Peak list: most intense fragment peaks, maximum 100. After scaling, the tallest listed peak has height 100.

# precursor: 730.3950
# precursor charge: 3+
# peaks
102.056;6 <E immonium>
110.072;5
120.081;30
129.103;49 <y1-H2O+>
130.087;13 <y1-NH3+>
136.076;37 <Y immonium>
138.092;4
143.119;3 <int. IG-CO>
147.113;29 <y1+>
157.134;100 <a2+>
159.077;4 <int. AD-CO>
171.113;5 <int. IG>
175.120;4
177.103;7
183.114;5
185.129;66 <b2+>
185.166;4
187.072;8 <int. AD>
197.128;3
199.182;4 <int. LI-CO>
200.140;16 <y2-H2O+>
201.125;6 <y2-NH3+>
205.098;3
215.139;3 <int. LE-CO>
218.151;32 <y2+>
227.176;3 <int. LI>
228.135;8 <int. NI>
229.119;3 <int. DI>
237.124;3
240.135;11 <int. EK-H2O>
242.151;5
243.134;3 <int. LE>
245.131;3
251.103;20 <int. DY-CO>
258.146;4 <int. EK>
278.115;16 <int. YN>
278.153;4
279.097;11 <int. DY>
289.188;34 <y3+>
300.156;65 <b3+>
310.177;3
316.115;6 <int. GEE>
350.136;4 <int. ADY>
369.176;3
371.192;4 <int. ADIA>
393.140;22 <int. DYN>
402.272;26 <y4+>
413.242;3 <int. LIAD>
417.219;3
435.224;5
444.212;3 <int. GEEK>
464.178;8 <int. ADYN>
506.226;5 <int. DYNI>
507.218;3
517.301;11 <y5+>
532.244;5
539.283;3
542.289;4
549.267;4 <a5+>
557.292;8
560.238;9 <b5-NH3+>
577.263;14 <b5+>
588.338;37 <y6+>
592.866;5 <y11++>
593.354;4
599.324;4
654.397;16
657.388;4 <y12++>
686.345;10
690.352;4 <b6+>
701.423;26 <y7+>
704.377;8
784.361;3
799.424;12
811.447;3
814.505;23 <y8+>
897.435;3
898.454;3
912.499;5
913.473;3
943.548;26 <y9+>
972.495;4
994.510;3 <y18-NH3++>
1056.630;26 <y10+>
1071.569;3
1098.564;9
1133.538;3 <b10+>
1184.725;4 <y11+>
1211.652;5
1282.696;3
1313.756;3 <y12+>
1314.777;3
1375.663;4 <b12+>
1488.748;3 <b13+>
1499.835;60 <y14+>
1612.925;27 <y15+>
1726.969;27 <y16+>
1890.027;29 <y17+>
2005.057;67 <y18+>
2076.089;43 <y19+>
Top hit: LADYNIGEEKLELIADIAAK, probability 0.99
Bonds covered: 18 of 19
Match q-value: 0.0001
From protein: Probable NADH-dependent butanol dehydrogenase 2 (yugK, O05240)
Protein's organism: Bacillus subtilis
Precursor neutral mass: 2188.163 Da
Order taken from the database: G7-E8

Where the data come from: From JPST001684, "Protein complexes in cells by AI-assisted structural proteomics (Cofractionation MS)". The material is from Bacillus subtilis subsp. subtilis str. 168. Sample details: strain: 168. The protease here was trypsin. Run on Q Exactive.